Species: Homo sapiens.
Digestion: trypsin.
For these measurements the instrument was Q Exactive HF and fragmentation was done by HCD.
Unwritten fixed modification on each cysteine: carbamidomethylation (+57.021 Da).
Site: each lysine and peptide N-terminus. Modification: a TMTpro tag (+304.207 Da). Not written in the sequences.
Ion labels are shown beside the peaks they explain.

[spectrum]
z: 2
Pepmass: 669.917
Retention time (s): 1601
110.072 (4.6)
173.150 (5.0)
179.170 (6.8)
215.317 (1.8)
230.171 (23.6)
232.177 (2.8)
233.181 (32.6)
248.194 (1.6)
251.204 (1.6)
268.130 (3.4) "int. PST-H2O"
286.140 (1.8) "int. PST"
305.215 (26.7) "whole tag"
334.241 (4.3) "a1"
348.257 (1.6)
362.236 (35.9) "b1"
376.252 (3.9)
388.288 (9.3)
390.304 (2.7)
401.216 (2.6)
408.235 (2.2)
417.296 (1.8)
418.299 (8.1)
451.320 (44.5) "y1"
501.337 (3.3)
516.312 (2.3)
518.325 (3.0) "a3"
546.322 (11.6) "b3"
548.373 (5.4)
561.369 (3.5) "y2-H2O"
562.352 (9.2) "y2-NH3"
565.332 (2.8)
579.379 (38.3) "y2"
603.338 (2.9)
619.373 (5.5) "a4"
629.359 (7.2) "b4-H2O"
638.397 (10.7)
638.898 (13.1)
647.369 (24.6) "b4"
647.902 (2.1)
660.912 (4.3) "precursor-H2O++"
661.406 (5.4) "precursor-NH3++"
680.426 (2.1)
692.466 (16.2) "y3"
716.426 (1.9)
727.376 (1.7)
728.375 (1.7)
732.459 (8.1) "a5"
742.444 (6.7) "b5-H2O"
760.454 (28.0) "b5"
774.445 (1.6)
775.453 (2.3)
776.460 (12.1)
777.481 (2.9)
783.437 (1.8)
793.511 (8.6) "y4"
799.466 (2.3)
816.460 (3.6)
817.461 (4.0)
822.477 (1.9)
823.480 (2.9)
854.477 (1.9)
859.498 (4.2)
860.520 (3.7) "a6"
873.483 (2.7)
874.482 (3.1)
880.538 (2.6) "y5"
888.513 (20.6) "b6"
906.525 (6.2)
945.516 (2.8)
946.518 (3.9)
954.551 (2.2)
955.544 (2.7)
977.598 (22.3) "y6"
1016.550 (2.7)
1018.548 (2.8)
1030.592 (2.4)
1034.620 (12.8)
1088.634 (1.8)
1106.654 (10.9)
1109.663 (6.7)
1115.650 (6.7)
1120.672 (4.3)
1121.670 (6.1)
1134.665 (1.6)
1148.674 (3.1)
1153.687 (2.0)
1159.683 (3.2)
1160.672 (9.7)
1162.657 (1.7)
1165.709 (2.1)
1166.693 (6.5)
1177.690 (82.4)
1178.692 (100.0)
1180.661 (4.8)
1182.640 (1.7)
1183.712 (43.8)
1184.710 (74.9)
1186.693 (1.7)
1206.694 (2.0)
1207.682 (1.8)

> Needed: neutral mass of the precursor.
1337.819 Da, from (m/z − 1.00728) × 2.

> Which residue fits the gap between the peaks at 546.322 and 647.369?
Subtraction gives 101.047, which matches the residue mass of threonine (T) (101.048).

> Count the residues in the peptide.
Residues: 7.

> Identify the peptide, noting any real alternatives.
#1 GPSTIQK | high, 99%

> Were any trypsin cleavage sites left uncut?
No, none.

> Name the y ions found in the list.
y1, y2, y3, y4, y5 and y6.

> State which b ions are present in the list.
b1, b3, b4, b5 and b6.

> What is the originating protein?
Transcription elongation factor SPT6 (SUPT6H, Q7KZ85), residues 352 to 358.